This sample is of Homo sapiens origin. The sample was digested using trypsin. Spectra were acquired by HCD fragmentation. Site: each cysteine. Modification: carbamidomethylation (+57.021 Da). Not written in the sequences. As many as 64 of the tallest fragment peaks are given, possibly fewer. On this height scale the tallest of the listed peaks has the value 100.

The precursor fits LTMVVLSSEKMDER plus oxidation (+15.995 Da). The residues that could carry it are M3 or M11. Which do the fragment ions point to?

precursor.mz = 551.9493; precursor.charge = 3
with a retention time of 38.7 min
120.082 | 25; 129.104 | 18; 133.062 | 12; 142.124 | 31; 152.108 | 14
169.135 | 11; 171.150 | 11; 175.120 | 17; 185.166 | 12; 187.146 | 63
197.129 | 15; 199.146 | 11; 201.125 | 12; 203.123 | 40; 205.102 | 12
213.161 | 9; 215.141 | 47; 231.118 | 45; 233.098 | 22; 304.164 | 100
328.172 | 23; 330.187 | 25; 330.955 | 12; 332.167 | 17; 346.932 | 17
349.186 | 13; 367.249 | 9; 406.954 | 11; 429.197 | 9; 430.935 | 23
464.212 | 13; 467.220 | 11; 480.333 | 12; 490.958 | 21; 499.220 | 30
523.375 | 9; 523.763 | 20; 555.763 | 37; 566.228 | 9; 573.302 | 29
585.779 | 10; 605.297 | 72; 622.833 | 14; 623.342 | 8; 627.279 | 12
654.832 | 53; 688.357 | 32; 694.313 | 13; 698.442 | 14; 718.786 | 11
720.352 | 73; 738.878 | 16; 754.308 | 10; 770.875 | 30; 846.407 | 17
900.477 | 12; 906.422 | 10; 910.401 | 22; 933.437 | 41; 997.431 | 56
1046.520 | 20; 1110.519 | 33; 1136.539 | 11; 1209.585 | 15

The observation of y10 2+ at 605.297, y11 2+ at 654.832 and y8 at 997.431 is consistent with M11 and inconsistent with M3. The position is M11, as in LTMVVLSSEKM[Oxidation]DER.

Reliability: near certain
Assignments:
- VV-CO internal, 171.15
- y1, 175.12
- VL-CO internal, 185.17
- a2, 187.15
- b2-H2O, 197.13
- VV internal, 199.15
- LS internal, 201.13
- MV-CO internal, 203.12
- TM-CO internal, 205.10
- VL internal, 213.16
- b2, 215.14
- MV internal, 231.12
- TM internal, 233.10
- y2, 304.16
- b3-H2O, 328.17
- MVV internal, 330.19
- TMV internal, 332.17
- y8-CH4SO 2+, 467.22
- y8 2+, 499.22
- y9-CH4SO 2+, 523.76
- y9 2+, 555.76
- y4, 566.23
- y10-CH4SO 2+, 573.30
- y10 2+, 605.30
- y11-CH4SO 2+, 622.83
- y11 2+, 654.83
- y12-CH4SO 2+, 688.36
- y12 2+, 720.35
- y13-CH4SO 2+, 738.88
- y13 2+, 770.88
- y7-CH4SO, 846.41
- y7, 910.40
- y8-CH4SO, 933.44
- y8, 997.43
- y9-CH4SO, 1046.52
- y9, 1110.52
- y10, 1209.59